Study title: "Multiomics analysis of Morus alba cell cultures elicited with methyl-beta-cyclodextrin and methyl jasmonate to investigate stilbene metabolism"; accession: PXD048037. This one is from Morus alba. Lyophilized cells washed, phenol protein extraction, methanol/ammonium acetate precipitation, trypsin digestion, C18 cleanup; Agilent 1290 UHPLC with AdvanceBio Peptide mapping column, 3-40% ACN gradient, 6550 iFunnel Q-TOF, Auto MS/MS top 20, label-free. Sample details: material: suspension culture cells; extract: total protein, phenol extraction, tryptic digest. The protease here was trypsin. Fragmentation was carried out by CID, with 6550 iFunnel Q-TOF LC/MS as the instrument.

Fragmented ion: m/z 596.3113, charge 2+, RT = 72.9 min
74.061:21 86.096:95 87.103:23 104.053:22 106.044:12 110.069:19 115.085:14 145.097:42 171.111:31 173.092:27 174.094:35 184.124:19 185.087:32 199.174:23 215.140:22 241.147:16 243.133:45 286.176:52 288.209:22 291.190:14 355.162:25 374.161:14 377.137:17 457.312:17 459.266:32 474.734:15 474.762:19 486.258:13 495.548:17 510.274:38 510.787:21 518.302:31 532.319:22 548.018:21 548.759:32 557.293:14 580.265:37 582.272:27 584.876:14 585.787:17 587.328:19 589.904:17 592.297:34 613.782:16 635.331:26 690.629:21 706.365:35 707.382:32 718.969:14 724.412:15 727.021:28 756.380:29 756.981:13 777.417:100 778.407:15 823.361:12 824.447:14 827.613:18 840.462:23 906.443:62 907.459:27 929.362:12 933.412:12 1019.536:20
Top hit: TAIEAACMLLR
Match probability: 0.90
Chemical formula: C50H90N14O15S2 | Theoretical neutral mass: 1190.6152 Da | Precursor error: -6.0 ppm | Explained intensity: 36% | Measured neutral mass: 1190.608 Da
Peak annotations: 74.061 (a1) | 86.096 (imm. L/I) | 104.053 (imm. M) | 145.097 (a2) | 173.092 (b2) | 286.176 (b3) | 486.258 (b5) | 510.274 (y9++) | 532.319 (y4) | 557.293 (b6) | 635.331 (y5) | 706.365 (y6) | 777.417 (y7) | 906.443 (y8) | 1019.536 (y9)